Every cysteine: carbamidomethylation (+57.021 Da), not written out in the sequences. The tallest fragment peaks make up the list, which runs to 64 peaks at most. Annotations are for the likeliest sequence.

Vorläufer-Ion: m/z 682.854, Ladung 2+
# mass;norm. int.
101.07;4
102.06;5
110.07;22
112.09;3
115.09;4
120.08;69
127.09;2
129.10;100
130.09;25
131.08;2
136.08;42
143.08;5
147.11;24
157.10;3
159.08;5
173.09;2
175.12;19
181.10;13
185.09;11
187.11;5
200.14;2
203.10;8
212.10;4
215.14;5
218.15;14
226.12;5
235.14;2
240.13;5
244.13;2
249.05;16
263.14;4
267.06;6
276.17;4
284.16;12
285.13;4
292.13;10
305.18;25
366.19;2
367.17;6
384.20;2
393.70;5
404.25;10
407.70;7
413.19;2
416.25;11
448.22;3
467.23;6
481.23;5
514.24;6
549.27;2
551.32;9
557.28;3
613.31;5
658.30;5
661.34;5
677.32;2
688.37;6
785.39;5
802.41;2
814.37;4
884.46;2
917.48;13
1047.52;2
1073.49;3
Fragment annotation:
y1 +K: 147.11
y2 +A: 218.15
y3 +S: 305.18
y4 +V: 404.25
y5 +F: 551.32
y6 +H: 688.37
y8 +TQ: 917.48
b4: 448.22
b5 +T: 549.27
b6 +Q: 677.32
b7++ +H: 407.70
b8++ +F: 481.23
y1-H2O: 129.10
y1-NH3: 130.09
y2-H2O: 200.14
a3: 292.13
int. TQH: 367.17
int. HFV: 384.20
int. QHF: 413.19
int. TQHF: 514.24
Imm-Q: 101.07
Imm-H: 110.07
Imm-F: 120.08
Hits:
#1 N[Deamidated]GFKTQHFVSAK (confidence 99%)
Modified residues: deamidation on N1 | Molecular formula: C62H93N17O18 | Theoretical neutral mass: 1363.6884 Da | Intensity explained: 59% | Order not shown by the fragments: N1-K4

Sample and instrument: The sample analysed here came from Homo sapiens. Recorded for this sample: material: colon mucosa biopsy; clinical group: rheumatoid arthritis, gastrointestinal healthy; method: label-free LC-MS/MS, Q Exactive Plus, positive DDA. Cleaved with trypsin. Peptide fragmentation: HCD.